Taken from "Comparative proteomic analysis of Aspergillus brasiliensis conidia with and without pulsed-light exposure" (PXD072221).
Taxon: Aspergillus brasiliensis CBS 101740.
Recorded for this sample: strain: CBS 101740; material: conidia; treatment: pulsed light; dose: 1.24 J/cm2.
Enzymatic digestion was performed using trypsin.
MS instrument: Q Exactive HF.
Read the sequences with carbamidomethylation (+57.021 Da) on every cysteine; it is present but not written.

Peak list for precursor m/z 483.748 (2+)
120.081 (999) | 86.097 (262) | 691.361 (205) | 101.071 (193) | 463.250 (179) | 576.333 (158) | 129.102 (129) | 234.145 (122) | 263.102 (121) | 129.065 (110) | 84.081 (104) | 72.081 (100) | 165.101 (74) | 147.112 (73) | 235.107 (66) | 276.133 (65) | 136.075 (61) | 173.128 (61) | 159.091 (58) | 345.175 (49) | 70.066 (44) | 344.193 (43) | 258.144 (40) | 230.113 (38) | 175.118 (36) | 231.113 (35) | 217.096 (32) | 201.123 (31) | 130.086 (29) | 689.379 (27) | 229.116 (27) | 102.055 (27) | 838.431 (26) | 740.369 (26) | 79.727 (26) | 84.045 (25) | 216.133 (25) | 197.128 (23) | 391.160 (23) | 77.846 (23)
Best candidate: GAFDITQSK (prob. 99%)
Mods: none; Calculated mass: 965.4818 Da; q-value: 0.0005; Organism: Aspergillus brasiliensis
Peak identities:
120.081: Imm-F
86.097: Imm-L/I
691.361: y6
101.071: a2
463.250: y4
576.333: y5
129.102: y1-18
234.145: y2
263.102: FD internal
129.065: b2
84.081: Imm-K-17
147.112: y1
235.107: FD-28 internal
276.133: b3
345.175: y3-17
344.193: y3-18
230.113: TQ internal
201.123: DI-28 internal
130.086: y1-17
229.116: DI internal
838.431: y7
84.045: Imm-Q-17
216.133: y2-18
391.160: b4